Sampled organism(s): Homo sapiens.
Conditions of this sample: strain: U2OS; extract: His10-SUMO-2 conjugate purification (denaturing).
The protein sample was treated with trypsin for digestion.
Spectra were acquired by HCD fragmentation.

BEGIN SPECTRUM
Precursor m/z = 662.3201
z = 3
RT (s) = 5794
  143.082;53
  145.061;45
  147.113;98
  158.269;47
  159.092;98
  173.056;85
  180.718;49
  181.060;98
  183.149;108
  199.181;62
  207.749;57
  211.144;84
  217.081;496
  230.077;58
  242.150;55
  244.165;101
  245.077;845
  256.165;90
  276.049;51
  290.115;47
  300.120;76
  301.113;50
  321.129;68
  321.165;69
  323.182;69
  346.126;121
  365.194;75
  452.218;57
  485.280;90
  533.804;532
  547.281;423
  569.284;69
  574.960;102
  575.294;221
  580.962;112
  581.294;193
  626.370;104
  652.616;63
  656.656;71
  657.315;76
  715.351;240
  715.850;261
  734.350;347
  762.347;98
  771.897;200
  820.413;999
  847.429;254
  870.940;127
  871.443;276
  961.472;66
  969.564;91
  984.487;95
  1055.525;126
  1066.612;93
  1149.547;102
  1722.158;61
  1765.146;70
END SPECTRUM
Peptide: DETPLC(+57.02)TIAHWQDSLAK, 99%
Elemental formula: C86H133N23O29S | Theoretical neutral mass: 1983.9360 Da | Matched intensity: 56% | Protein: AT-rich interactive domain-containing protein 1B (ARID1B, Q8NFD5) | Taxon: Homo sapiens | Precursor neutral mass: 1983.938 Da | Residues the ladder does not order: D1-E2, C6-I8, W11-A16
Annotated peaks:
147.11	y(1)
847.43	y(7)
984.49	y(8)
1055.53	y(9)
715.35	y(12)^2+
771.90	y(13)^2+
820.41	y(14)^2+
547.28	y(14)^3+
870.94	y(15)^2+
580.96	y(15)^3+
245.08	b(2)
346.13	b(3)
217.08	a(2)
183.15	PL-28 internal
211.14	PL internal
159.09	W immonium
581.29	y(15)^3+ isotope
715.85	y(12)^2+ isotope